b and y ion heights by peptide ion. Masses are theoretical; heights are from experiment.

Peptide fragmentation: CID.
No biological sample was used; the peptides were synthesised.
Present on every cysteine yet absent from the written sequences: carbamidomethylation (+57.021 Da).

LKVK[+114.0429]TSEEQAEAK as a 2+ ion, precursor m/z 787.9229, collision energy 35
{242.19, 10} (b2)
{341.25, 16} (b3)
{347.19, 10} (y3)
{418.23, 16} (y4)
{496.73, 1} (y9^2)
{546.29, 14} (y5)
{583.39, 44} (b4)
{614.83, 4} (b10^2)
{617.80, 15} (y10^2)
{667.33, 60} (y11^2)
{675.33, 22} (y6)
{679.35, 7} (b11^2)
{684.44, 18} (b5)
{714.87, 27} (b12^2)
{731.38, 72} (y12^2)
{771.47, 19} (b6)
{804.37, 9} (y7)
{891.41, 44} (y8)
{900.51, 15} (b7)
{992.45, 100} (y9)
{1029.56, 10} (b8)
{1157.62, 11} (b9)
{1228.65, 13} (b10)
{1234.59, 58} (y10)
{1333.66, 32} (y11)
{1357.70, 30} (b11)
{1428.73, 14} (b12)

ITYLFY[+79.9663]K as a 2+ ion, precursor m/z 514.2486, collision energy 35
{215.14, 25} (b2)
{378.20, 7} (b3)
{390.14, 6} (y2)
{407.18, 13} (y5^2)
{457.71, 3} (y6^2)
{491.29, 13} (b4)
{537.21, 36} (y3)
{638.35, 2} (b5)
{650.29, 27} (y4)
{813.36, 100} (y5)
{914.41, 12} (y6)

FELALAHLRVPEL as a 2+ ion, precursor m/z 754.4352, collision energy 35
{261.14, 2} (y2)
{277.12, 10} (b2)
{358.20, 51} (y3)
{390.20, 12} (b3)
{432.26, 4} (y7^2)
{457.27, 13} (y4)
{461.24, 12} (b4)
{467.78, 5} (y8^2)
{524.32, 8} (y9^2)
{526.31, 16} (b9^2)
{559.84, 12} (y10^2)
{574.32, 6} (b5)
{575.84, 10} (b10^2)
{613.37, 47} (y5)
{616.38, 44} (y11^2)
{624.37, 21} (b11^2)
{645.36, 13} (b6)
{680.90, 18} (y12^2)
{688.89, 100} (b12^2)
{726.45, 57} (y6)
{782.42, 18} (b7)
{863.51, 65} (y7)
{895.50, 30} (b8)
{934.55, 59} (y8)
{1047.63, 26} (y9)
{1051.60, 33} (b9)
{1118.67, 14} (y10)
{1150.67, 83} (b10)
{1231.75, 4} (y11)
{1247.73, 8} (b11)
{1360.79, 2} (y12)
{1376.77, 2} (b12)

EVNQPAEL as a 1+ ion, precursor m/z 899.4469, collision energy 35
{343.16, 2} (b3)
{429.23, 100} (y4)
{471.22, 26} (b4)
{557.29, 8} (y5)
{568.27, 1} (b5)
{639.31, 18} (b6)
{671.34, 25} (y6)
{768.35, 88} (b7)
{770.40, 2} (y7)